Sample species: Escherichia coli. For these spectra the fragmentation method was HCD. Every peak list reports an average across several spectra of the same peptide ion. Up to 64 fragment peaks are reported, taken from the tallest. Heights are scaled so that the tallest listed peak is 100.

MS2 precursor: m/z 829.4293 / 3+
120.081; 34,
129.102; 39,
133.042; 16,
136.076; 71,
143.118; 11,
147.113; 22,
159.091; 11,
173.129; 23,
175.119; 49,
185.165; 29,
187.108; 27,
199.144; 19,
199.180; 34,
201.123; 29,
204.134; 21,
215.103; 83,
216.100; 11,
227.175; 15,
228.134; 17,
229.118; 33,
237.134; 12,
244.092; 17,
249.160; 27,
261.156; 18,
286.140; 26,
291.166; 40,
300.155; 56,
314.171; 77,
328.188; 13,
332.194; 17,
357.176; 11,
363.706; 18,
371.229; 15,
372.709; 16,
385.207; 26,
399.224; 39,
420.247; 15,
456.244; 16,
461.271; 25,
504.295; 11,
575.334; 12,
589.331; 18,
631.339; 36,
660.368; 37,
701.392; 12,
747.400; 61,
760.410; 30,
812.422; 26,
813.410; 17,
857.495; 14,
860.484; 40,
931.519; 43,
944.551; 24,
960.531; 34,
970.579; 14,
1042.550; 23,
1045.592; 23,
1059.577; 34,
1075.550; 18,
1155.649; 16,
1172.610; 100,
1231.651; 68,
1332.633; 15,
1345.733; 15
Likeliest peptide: IDAVVASN[Deamidated]DATAGGAIQALSAQGLSGK (confidence 99%)
PTMs: deamidation on N8; Molecular formula: C104H176N30O40; Monoisotopic mass: 2485.2660 Da; Explained intensity: 36%; Bond coverage: 13 of 26; Protein: D-xylose-binding periplasmic protein (xylF, P37387); Stretches of unproven order: I1-D2, V5-I16, G23-L24
Matched peaks: 747.400 y8+; 300.155 b3+; 931.519 y10+; 860.484 y9+; 291.166 y3+; 399.224 b4+; 129.102 y1-H2O+; 660.368 y7+; 1059.577 y11+; 229.118 b2+; 201.123 a2+; 187.108 y2-NH3+; 286.140 DAV internal; 385.207 DAVV internal; 461.271 y5+; 1042.550 y11-NH3+; 147.113 y1+; 204.134 y2+; 589.331 y6+; 371.229 a4+